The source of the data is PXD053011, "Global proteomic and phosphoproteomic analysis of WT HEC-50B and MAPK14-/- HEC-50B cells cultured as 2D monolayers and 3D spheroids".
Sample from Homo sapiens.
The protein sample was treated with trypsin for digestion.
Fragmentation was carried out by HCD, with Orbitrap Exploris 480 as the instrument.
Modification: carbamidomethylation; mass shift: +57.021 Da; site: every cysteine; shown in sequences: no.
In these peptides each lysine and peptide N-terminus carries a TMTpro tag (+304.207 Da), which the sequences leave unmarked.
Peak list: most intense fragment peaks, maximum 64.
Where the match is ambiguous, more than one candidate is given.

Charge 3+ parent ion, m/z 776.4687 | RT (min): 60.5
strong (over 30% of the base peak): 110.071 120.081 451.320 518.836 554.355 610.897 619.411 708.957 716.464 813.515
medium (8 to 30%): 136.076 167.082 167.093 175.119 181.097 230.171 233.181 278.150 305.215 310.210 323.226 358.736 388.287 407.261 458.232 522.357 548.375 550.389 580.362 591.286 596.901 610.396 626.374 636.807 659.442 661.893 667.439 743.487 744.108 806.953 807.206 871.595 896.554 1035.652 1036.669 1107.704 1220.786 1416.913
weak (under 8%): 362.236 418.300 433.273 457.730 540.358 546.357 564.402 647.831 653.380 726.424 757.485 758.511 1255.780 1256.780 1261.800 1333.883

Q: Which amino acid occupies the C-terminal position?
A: K, lysine.

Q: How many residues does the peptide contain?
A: Number of residues: 13.

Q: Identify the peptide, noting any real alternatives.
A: GKLEAIIT(+79.97)PPPAK (0.99)

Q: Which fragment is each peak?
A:
305.215 tag ion
310.210 y3(2+)
358.736 y4(2+)
362.236 b1
407.261 y5(2+)
451.320 y1
518.836 b4(2+)
522.357 y2
554.355 b5(2+)
610.897 b6(2+)
619.411 y3
667.439 b7(2+)
708.957 b8-H3PO4(2+)
716.464 y4
757.485 b9-H3PO4(2+)
813.515 y5
896.554 y6-H3PO4
1036.669 b4
1107.704 b5
1220.786 b6
1333.883 b7
1416.913 b8-H3PO4

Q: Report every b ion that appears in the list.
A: b1, b4, b5, b6 and b7.